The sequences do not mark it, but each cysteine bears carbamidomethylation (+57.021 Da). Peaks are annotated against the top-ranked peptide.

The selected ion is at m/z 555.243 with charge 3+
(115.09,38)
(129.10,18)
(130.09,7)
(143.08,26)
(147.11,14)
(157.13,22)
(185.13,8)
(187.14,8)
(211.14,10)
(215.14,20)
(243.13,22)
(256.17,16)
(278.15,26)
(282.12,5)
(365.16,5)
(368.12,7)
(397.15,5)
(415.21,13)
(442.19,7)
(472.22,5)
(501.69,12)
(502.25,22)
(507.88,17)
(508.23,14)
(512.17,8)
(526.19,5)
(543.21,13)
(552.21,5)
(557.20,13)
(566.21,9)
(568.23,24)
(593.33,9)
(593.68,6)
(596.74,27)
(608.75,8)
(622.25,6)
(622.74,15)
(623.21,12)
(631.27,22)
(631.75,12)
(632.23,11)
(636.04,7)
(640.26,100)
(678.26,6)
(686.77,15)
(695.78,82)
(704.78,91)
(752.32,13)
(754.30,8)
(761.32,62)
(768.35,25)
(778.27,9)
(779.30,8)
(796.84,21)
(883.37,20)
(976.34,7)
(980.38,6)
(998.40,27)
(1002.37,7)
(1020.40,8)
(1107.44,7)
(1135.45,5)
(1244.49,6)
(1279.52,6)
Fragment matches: y1 = 147.11, y2 = 278.15, y3 = 415.21, y4 = 502.25, y6 = 768.35, y7 = 883.37, y7^2+ = 442.19, y8 = 998.40, y9 = 1135.45, y9^2+ = 568.23, y10^2+ = 596.74, y11 = 1279.52, y11^2+ = 640.26, y12^2+ = 704.78, y13^2+ = 761.32, y13^3+ = 507.88, y14^2+ = 796.84, b2 = 143.08, b3 = 256.17, y1-H2O = 129.10, y1-NH3 = 130.09, y8-H2O = 980.38, y11-NH3^2+ = 631.75, y12-H2O^2+ = 695.78, y13-H2O^2+ = 752.32, a2 = 115.09, internal AI-CO = 157.13, internal AI = 185.13, internal IE-CO = 215.14, internal IE = 243.13, internal SGH = 282.12, internal HDD = 368.12, internal SGHD = 397.15
Likeliest peptide: AAIESGHDDHESHMK (confidence 0.99)
Calculated monoisotopic mass: 1662.7056 Da | Explained intensity: 74% | Cleavages seen: 13 of 14 | Protein match: Zinc finger protein 532 (ZNF532, Q9HCE3) | Order not fixed by the main ion series: H10-E11

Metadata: Taxon: Homo sapiens. Conditions of this sample: strain: U2OS; treatment: untreated; time: 0 h; extract: His10-SUMO-2 conjugate purification (denaturing). Protease for the digest: trypsin. Acquired with HCD fragmentation.